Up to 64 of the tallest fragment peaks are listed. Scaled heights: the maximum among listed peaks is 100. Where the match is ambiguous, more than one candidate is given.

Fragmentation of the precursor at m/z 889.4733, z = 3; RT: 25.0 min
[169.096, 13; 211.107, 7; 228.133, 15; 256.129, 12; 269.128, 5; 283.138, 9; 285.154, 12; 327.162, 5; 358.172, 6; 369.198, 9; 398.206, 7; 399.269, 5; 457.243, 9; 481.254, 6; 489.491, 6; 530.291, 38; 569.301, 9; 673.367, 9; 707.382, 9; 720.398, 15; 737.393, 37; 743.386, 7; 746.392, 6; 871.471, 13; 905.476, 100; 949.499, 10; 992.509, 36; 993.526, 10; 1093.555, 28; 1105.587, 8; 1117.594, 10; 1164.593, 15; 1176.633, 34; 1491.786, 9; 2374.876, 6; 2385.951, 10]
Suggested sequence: VQGTAPSKPAPAAPASAATSPAPAPEAPR
Probability: 90%
Mods: none
Chemical formula: C116H188N34O38
Theoretical neutral mass: 2665.3824 Da
Precursor error: +5.9 ppm
Matched intensity: 66%
Backbone bonds with an ion: 11 of 28
Protein match: Microtubule-associated protein homolog maph-1.1 (maph-1.1, P91859)
Protein positions: 351-379
Species: Caenorhabditis elegans
Stretches of unproven order: V1-Q2, T4-A5, P6-A12, P14-A17, P21-A22, P23-A24, P25-R29
Peak labels:
[169.096, 13 <int. AP>; 211.107, 7 <b_2-NH3>; 228.133, 15 <b_2>; 256.129, 12 <int. APS>; 269.128, 5 <n/a>; 283.138, 9 <n/a>; 285.154, 12 <b_3>; 327.162, 5 <int. GTAP>; 358.172, 6 <int. QGTA>; 369.198, 9 <y_7^2+>; 398.206, 7 <n/a>; 399.269, 5 <n/a>; 457.243, 9 <b_5>; 481.254, 6 <n/a>; 489.491, 6 <n/a>; 530.291, 38 <n/a>; 569.301, 9 <y_5>; 673.367, 9 <n/a>; 707.382, 9 <n/a>; 720.398, 15 <n/a>; 737.393, 37 <y_7>; 743.386, 7 <b_17-NH3^2+>; 746.392, 6 <n/a>; 871.471, 13 <n/a>; 905.476, 100 <y_9>; 949.499, 10 <n/a>; 992.509, 36 <y_10>; 993.526, 10 <n/a>; 1093.555, 28 <y_11>; 1105.587, 8 <b_12>; 1117.594, 10 <n/a>; 1164.593, 15 <y_12>; 1176.633, 34 <b_13>; 1491.786, 9 <n/a>; 2374.876, 6 <n/a>; 2385.951, 10 <n/a>]

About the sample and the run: The biological material was derived from Caenorhabditis elegans. Sample details: material: embryos; treatment: heat stress (26 °C); extract: GFP-Trap immunoprecipitation. The proteins underwent trypsin digestion. Mass spectrometer: Orbitrap Exploris 480. Fragmentation method: HCD.